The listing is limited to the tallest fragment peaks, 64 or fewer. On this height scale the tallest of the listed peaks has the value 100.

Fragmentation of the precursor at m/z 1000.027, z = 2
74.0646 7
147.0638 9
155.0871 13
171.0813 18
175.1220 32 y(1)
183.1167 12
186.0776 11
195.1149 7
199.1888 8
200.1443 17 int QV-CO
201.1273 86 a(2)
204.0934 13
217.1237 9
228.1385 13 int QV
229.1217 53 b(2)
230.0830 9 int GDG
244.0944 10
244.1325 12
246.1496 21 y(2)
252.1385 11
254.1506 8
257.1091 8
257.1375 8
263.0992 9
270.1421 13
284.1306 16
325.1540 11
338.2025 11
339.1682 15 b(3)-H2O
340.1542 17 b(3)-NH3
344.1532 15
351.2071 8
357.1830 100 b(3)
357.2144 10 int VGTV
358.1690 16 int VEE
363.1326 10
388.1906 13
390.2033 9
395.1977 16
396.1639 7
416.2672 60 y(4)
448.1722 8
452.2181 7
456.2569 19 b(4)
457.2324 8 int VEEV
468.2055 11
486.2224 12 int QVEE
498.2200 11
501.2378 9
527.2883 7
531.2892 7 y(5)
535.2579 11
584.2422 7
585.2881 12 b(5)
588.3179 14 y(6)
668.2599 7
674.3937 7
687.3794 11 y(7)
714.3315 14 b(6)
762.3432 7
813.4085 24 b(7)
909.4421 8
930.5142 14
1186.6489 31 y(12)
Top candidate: DLQVEEVGTVLEVGDGIAR [99%]
Modified residues: none
Formula: C85H143N23O32
Calculated mass: 1998.0269 Da

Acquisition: Cleaved with trypsin. The spectra were recorded on Q Exactive.